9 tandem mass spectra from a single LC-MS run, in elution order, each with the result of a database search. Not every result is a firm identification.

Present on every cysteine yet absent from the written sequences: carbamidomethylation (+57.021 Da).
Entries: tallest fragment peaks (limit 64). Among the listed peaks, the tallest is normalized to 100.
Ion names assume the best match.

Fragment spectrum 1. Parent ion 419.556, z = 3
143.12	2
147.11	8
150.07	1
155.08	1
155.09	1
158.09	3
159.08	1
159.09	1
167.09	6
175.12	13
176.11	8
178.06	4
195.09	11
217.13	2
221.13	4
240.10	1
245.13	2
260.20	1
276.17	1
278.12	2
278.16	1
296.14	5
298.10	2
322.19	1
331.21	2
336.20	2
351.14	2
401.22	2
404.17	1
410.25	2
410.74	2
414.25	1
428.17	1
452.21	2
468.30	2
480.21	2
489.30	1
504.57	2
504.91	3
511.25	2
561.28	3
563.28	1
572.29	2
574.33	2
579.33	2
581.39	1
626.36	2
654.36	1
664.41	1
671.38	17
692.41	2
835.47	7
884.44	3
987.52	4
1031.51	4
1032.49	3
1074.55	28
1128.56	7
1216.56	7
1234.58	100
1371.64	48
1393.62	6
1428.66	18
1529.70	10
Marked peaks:
  147.11 y1
  1128.56 y8
  1031.51 y7
  884.44 y6
  626.36 y4
  159.09 imm W
  489.30 y3
Likeliest peptide: KPFEEHWRK
How sure: 80%
Could also be: other [20%]
Probable co-eluting peptide: FTGHCSCRPGVSGVR (4+), giving y1 175.12, y3 331.21, y6 574.33, y7 671.38, y9 987.52, y10 1074.55, y11 1234.58, y12 1371.64, y13 1428.66

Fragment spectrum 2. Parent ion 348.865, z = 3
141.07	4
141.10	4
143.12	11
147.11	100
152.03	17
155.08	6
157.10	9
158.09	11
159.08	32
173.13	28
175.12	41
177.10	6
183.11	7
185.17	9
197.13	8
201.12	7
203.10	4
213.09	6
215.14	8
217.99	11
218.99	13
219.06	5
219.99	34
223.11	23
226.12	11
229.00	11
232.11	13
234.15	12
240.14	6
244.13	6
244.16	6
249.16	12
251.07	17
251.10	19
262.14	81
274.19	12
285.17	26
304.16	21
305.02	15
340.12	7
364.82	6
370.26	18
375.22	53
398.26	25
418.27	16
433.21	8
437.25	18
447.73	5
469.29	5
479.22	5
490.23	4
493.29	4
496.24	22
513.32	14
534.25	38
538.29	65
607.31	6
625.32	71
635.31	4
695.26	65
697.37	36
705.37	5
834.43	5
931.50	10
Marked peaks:
  175.12 y1
  534.25 y4
  285.17 b2
  398.26 b3
  304.16 y2
  370.26 a3
  158.09 y1-NH3
  433.21 y3
Likeliest peptide: RQLITEER
How sure: 99%
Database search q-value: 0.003

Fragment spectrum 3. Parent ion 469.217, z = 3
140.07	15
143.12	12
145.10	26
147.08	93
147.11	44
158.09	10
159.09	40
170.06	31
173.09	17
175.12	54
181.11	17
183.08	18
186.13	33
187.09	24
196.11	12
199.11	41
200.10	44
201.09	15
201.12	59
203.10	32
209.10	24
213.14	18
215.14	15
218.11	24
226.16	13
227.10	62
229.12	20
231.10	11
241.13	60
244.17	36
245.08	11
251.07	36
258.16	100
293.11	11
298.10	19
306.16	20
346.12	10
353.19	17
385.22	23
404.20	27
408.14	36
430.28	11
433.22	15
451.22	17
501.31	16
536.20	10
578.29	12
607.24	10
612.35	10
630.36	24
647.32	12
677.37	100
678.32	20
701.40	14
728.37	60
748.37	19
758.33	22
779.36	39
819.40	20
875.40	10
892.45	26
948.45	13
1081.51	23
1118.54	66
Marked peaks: no assignments
Likeliest peptide: unassigned
Part of the spectrum fits: WVPEITHHCPK (3+), giving y1 147.11, y2 244.17, y3 404.20, y5 678.32, y6 779.36, y7 892.45, y9 1118.54

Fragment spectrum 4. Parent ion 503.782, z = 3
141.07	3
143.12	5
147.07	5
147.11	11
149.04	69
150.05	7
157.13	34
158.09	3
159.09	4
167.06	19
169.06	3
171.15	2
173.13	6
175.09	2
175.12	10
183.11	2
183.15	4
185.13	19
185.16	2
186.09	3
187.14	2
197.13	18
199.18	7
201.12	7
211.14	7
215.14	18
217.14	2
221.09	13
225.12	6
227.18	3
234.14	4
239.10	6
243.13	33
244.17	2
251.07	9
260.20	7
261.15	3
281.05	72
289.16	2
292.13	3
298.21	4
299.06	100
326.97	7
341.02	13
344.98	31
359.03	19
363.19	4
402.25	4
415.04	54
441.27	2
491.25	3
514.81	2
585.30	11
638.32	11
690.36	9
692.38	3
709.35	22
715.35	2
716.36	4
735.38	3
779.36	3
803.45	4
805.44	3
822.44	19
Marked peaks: no assignments
Likeliest peptide: no peptide assigned
Part of the spectrum fits: ALLAFQESK (2+), giving y1 147.11, b2 185.13, y2 234.14, b3 298.21, y3 363.19, y5 638.32, y6 709.35, y7 822.44

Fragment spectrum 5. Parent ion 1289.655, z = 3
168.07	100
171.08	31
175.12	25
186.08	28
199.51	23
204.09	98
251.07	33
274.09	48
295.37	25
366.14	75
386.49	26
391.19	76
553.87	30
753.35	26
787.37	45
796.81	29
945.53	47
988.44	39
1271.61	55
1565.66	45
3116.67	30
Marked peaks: no assignments
Likeliest peptide: no reliable match

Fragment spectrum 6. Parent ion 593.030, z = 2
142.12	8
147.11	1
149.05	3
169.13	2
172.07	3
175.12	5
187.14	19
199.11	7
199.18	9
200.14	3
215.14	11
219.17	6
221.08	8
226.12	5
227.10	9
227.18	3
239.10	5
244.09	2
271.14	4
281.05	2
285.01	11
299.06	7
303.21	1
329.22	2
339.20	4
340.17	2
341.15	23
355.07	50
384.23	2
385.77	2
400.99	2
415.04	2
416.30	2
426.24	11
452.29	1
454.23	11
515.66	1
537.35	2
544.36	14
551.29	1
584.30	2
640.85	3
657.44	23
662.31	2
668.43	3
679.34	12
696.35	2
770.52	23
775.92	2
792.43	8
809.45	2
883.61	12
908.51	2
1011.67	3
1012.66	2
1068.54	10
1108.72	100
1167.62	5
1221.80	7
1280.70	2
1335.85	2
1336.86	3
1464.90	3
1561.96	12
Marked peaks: no assignments
Likeliest peptide: unassigned

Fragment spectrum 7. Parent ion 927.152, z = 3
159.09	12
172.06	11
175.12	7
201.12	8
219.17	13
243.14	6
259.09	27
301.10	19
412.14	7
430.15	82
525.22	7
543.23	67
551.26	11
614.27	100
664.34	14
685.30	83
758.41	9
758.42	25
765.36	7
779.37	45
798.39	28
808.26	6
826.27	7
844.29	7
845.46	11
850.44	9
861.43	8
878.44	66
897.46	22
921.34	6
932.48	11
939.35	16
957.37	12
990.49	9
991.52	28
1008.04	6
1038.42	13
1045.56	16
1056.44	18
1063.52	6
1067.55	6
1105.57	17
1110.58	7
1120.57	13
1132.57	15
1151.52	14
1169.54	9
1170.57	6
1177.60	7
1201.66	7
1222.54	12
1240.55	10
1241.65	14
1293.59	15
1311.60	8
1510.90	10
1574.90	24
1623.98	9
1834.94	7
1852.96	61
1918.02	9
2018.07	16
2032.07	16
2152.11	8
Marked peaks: no assignments
Likeliest peptide: no peptide assigned

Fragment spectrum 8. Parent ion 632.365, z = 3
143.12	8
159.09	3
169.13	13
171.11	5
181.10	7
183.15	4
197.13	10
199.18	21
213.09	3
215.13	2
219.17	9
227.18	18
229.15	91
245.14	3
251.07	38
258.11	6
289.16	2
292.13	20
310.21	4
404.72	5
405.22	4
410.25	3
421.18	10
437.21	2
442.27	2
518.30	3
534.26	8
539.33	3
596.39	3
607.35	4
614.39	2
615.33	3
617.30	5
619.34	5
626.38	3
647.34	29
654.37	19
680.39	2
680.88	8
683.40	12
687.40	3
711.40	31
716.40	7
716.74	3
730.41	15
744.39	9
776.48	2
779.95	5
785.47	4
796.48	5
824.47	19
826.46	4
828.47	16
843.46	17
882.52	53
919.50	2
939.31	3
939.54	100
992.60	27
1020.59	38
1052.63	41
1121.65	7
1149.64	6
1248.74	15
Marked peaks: no assignments
Likeliest peptide: no reliable match

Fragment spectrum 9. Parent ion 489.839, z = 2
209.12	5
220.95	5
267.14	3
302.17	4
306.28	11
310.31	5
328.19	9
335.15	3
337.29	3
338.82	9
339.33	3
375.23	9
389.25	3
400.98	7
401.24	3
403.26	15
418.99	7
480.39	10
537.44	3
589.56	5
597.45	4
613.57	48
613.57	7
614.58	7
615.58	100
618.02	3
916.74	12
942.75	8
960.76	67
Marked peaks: no assignments
Likeliest peptide: no reliable match

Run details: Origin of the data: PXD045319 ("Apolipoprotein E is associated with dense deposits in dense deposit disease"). organism=Homo sapiens. enzyme=trypsin.